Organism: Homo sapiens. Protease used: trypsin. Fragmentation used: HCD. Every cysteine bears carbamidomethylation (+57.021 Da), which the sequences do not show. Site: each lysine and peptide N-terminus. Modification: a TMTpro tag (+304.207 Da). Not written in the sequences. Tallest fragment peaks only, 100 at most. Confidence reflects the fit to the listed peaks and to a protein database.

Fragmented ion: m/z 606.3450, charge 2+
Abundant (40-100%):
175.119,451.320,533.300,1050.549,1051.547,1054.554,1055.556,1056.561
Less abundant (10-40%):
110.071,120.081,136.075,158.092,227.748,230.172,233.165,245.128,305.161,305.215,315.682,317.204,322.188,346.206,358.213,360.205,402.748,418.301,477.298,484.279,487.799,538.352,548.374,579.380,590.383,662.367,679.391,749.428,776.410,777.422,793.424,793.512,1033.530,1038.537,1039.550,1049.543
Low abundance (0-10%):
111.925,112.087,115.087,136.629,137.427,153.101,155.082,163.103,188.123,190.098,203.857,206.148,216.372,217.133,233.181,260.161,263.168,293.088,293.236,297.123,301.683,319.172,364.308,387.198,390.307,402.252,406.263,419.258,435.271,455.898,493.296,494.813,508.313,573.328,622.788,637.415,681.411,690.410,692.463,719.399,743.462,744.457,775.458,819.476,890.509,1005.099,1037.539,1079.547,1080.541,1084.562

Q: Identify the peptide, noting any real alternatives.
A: GGNPFLFR (95%)

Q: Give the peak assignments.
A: 175.119: y1+ | 533.300: b3+ | 777.422: b5+ | 120.081: immonium F | 305.215: whole tag | 679.391: y5+ | 158.092: y1-NH3+ | 305.161: y2-NH3+ | 322.188: y2+ | 776.410: y6-NH3+ | 749.428: a5+ | 662.367: y5-NH3+ | 890.509: b6+ | 435.271: y3+ | 419.258: b2+ | 112.087: immonium R-NH3

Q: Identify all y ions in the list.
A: y1, y2, y3 and y5.

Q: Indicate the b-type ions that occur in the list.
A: b2, b3, b5 and b6.

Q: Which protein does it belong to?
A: Protein Njmu-R1 (C17orf75, Q9HAS0), residues 309 to 316.